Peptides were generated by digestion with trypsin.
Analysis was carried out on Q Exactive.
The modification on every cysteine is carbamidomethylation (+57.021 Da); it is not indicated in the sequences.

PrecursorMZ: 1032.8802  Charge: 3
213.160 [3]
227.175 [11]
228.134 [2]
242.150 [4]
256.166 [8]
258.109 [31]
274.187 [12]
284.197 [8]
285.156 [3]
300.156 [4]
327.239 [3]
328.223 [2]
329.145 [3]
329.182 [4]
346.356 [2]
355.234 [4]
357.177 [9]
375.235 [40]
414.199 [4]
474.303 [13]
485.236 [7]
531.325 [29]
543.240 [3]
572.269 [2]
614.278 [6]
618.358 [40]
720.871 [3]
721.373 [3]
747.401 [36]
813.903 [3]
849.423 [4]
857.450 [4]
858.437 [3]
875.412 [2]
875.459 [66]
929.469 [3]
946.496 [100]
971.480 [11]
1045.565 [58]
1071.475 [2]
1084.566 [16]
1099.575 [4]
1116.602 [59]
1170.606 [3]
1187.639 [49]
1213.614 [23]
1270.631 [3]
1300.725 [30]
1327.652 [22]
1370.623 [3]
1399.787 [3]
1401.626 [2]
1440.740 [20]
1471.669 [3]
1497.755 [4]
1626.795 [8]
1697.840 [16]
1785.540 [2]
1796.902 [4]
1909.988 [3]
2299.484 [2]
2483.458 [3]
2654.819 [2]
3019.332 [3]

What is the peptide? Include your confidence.
ILTVEDHYLEGGLGEAVLAAVAQESGVTVR
Reliability: very high

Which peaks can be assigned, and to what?
213.160 internal VL; 227.175 b2; 228.134 internal GGL; 242.150 internal AAV; 256.166 internal LAA; 258.109 internal QE; 274.187 y2; 284.197 internal AVL; 285.156 internal GGLG; 300.156 internal LEG; 328.223 b3; 329.145 internal AQE; 355.234 internal AVLA; 357.177 internal LEGG; 375.235 y3; 474.303 y4; 531.325 y5; 618.358 y6; 720.871 b13++; 721.373 b13++ M+1; 747.401 y7; 813.903 b15++; 849.423 b16++; 857.450 y8-H2O; 858.437 y8-NH3; 875.459 y8; 929.469 y9-NH3; 946.496 y9; 971.480 b8; 1045.565 y10; 1084.566 b9; 1099.575 y11-NH3; 1116.602 y11; 1170.606 y12-NH3; 1187.639 y12; 1213.614 b10; 1270.631 b11; 1300.725 y13; 1327.652 b12; 1399.787 y14; 1440.740 b13; 1497.755 b14; 1626.795 b15; 1697.840 b16; 1796.902 b17; 1909.988 b18

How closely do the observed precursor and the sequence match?
Compared with the calculated m/z (1032.8786), the error amounts to +1.6 ppm.

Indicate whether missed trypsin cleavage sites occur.
No, none.